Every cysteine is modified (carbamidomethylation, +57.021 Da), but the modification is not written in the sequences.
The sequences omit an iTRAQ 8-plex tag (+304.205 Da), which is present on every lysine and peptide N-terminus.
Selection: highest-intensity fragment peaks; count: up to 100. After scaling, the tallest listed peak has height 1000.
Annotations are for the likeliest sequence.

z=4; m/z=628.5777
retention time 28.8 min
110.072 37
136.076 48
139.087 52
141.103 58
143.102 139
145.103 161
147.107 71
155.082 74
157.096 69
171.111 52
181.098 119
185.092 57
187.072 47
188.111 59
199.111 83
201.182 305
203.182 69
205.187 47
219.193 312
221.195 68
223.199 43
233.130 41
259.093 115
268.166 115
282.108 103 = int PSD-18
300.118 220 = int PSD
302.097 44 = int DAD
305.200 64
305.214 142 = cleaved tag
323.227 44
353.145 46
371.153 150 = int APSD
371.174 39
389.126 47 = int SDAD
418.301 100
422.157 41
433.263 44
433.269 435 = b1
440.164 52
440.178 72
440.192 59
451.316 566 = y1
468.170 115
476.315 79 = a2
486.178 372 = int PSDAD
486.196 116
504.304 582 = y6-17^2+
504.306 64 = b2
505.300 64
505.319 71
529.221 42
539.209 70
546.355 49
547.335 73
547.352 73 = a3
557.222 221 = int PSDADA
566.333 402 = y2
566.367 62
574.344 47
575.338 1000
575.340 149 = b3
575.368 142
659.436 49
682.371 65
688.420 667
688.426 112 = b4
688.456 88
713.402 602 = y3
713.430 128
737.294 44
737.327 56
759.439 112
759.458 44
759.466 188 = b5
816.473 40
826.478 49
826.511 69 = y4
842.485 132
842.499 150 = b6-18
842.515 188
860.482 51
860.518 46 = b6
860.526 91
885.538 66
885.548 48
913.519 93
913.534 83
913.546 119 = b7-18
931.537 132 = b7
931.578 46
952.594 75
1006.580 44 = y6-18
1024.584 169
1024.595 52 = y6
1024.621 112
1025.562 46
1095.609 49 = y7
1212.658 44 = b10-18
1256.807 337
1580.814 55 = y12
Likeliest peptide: QAALATAPSDADAPTIFDK
How sure: confident
Calculated mass: 2510.3478 Da | Error: -26.3 ppm | Intensity explained: 41% | Measured neutral mass: 2510.282 Da

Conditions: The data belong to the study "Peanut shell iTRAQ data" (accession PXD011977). The sample was prepared from Arachis hypogaea. Digestion protease: trypsin. Recorded on TripleTOF 5600.